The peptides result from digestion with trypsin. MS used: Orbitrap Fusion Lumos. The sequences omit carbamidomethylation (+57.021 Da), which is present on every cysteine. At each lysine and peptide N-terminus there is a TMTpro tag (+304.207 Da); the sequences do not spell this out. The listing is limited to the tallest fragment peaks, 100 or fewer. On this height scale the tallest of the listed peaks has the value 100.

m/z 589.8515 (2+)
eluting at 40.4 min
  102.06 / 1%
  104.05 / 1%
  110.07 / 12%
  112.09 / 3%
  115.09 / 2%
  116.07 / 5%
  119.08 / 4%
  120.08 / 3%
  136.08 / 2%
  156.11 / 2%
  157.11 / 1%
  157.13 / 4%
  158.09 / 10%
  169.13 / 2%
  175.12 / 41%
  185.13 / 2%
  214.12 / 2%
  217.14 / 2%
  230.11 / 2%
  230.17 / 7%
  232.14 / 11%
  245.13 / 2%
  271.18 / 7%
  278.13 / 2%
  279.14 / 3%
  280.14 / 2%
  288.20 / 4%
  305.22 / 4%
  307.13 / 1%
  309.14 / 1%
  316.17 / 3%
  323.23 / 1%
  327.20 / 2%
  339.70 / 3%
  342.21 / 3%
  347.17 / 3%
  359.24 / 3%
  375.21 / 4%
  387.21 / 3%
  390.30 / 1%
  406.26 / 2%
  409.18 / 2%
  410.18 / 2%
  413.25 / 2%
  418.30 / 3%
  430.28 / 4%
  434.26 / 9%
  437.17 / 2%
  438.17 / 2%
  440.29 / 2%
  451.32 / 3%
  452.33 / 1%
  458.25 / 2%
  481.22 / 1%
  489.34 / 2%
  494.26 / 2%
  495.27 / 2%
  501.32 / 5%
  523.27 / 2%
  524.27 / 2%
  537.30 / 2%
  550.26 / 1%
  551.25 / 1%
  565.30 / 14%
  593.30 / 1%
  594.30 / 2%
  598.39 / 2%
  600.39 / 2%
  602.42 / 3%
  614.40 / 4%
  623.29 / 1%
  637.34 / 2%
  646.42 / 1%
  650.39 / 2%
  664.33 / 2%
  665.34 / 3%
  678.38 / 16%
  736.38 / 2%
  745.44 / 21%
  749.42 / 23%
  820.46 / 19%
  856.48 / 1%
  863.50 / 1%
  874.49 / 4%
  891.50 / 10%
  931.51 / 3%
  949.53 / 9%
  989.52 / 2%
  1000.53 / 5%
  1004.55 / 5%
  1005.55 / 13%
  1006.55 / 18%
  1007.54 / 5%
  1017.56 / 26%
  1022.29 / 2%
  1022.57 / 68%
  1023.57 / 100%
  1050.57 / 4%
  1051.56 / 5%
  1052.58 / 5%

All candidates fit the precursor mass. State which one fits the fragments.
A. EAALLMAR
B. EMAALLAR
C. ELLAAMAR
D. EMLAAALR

Final answer: D, EMLAAALR. Ion types: b and y; matched: 3 for A, 7 for B, 3 for C and 13 for D.

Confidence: firm, 99%
Annotated peaks: y1 = 175.12, b4 = 749.42, y7 = 745.44, b5 = 820.46, b3 = 678.38, b2 = 565.30, b6 = 891.50, y1-NH3 = 158.09, b1 = 434.26, y2-NH3 = 271.18, y5 = 501.32, y2 = 288.20, y6 = 614.40, whole tag = 305.22, y4 = 430.28, y3-NH3 = 342.21, immonium R-NH3 = 112.09, internal-MLAA = 387.21, y3 = 359.24, internal-MLA = 316.17, a1 = 406.26, internal-AAA = 214.12, y4-NH3 = 413.25, a3 = 650.39, internal-LAAA = 327.20, a2 = 537.30, y1-H2O = 157.11, a6 = 863.50, immonium E = 102.06, immonium M = 104.05